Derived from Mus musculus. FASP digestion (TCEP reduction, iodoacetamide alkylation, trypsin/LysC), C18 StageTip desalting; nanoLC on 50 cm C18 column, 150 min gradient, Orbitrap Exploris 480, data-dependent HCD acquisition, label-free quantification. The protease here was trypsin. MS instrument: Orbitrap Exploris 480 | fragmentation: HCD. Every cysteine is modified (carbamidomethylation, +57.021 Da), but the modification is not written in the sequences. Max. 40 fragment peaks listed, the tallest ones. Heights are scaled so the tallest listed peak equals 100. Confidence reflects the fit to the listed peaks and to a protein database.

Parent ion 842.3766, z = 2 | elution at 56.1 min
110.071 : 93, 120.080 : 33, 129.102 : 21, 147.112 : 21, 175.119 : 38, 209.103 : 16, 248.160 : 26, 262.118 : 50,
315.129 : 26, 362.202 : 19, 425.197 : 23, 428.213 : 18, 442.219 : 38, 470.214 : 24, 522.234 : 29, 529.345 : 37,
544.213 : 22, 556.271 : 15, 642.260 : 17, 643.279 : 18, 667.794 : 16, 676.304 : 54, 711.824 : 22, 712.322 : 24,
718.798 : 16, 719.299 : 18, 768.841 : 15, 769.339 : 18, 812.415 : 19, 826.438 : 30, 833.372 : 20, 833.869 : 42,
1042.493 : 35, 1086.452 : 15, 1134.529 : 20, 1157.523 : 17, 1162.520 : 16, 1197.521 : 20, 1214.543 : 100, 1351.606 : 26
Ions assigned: no ion series assigned
Peptide candidates: unassigned
Neutral mass: 1682.739 Da